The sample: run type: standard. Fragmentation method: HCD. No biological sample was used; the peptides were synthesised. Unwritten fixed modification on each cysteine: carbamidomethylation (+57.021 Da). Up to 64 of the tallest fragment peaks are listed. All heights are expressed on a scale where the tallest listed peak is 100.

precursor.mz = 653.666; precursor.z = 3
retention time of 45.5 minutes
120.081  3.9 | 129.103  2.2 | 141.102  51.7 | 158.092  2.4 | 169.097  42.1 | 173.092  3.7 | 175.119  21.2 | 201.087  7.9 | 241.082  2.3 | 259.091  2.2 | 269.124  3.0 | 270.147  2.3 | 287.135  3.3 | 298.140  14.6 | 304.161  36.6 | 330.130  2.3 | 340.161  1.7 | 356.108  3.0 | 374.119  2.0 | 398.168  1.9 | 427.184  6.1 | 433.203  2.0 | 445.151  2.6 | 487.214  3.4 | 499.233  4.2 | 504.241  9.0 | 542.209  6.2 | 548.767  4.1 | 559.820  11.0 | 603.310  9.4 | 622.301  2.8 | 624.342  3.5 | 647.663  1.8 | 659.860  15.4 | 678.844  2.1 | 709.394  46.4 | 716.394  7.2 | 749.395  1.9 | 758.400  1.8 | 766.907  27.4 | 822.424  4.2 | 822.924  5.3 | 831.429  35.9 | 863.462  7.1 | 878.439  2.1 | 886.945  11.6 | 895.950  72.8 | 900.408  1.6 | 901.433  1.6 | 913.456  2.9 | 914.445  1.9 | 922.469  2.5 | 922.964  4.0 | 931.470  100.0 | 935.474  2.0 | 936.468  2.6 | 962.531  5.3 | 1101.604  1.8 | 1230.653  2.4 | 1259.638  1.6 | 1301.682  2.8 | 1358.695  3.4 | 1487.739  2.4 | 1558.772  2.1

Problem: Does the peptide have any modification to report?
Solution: Modifications to report: none.

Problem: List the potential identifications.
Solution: PAEEDVAERVFLVAEER (very strong)

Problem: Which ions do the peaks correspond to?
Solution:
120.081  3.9 F immonium | 129.103  2.2 ? | 141.102  51.7 a2+ | 158.092  2.4 y1-NH3+ | 169.097  42.1 b2+ | 173.092  3.7 int AE-CO | 175.119  21.2 y1+ | 201.087  7.9 int AE | 241.082  2.3 int EE-H2O | 259.091  2.2 int EE | 269.124  3.0 ? | 270.147  2.3 a3+ | 287.135  3.3 y2-NH3+ | 298.140  14.6 b3+ | 304.161  36.6 y2+ | 330.130  2.3 int AEE | 340.161  1.7 ? | 356.108  3.0 int EED-H2O | 374.119  2.0 int EED | 398.168  1.9 ? | 427.184  6.1 b4+ | 433.203  2.0 y3+ | 445.151  2.6 ? | 487.214  3.4 y4-NH3+ | 499.233  4.2 b9++ | 504.241  9.0 y4+ | 542.209  6.2 b5+ | 548.767  4.1 b10++ | 559.820  11.0 y9++ | 603.310  9.4 y5+ | 622.301  2.8 b11++ | 624.342  3.5 y10++ | 647.663  1.8 precursor-H2O+++ | 659.860  15.4 y11++ | 678.844  2.1 b12++ | 709.394  46.4 y12++ | 716.394  7.2 y6+ | 749.395  1.9 ? | 758.400  1.8 y13-NH3++ | 766.907  27.4 y13++ | 822.424  4.2 y14-H2O++ | 822.924  5.3 y14-H2O++ 13C | 831.429  35.9 y14++ | 863.462  7.1 y7+ | 878.439  2.1 ? | 886.945  11.6 y15-H2O++ | 895.950  72.8 y15++ | 900.408  1.6 ? | 901.433  1.6 ? | 913.456  2.9 ? | 914.445  1.9 ? | 922.469  2.5 y16-H2O++ | 922.964  4.0 y16-H2O++ 13C | 931.470  100.0 y16++ | 935.474  2.0 ? | 936.468  2.6 ? | 962.531  5.3 y8+ | 1101.604  1.8 y9-NH3+ | 1230.653  2.4 y10-NH3+ | 1259.638  1.6 ? | 1301.682  2.8 y11-NH3+ | 1358.695  3.4 ? | 1487.739  2.4 ? | 1558.772  2.1 ?

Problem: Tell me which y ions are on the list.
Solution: y1, y2, y3, y4, y5, y6, y7, y8, y9, y10, y11, y12, y13, y14, y15 and y16.

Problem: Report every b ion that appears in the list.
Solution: b2, b3, b4, b5, b9, b10, b11 and b12.